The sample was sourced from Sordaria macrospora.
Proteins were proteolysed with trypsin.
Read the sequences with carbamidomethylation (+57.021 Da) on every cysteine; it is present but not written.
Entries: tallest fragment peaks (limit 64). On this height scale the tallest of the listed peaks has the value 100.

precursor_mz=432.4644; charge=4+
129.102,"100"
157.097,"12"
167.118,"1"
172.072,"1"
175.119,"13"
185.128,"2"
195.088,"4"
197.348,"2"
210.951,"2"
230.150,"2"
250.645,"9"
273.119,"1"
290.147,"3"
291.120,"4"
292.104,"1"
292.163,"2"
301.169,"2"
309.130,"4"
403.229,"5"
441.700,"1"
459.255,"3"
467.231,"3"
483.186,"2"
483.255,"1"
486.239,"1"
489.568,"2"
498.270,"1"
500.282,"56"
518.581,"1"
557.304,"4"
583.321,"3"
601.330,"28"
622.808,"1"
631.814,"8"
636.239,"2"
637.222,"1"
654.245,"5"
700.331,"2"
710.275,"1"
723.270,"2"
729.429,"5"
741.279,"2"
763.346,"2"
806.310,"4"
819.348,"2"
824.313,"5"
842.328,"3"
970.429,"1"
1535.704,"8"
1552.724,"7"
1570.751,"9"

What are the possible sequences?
{"GVNGHTEDSTKTPLDR": 0.99}

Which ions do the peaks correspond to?
129.102 [a2+] | 157.097 [b2+] | 172.072 [internal NG] | 175.119 [y1+] | 195.088 [internal GH] | 230.150 [internal TK] | 250.645 [y4++] | 273.119 [y2-NH3+] | 290.147 [y2+] | 292.163 [y5-H2O++] | 301.169 [y5++] | 309.130 [internal NGH] | 403.229 [y3+] | 459.255 [y8++] | 467.231 [y12+++] | 483.186 [internal HTED] | 483.255 [y4-NH3+] | 486.239 [y13+++] | 500.282 [y4+] | 583.321 [y5-H2O+] | 601.330 [y5+] | 622.808 [y11-H2O++] | 631.814 [y11++] | 729.429 [y6+] | 1535.704 [b15-NH3+] | 1552.724 [b15+] | 1570.751 [y14+]

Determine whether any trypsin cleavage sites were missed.
n = 1; after K11.

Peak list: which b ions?
b2 and b15.

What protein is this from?
Hydroxymethylglutaryl-CoA synthase (SMACR_06340, A0A8S8ZYV6), residues 235 to 250.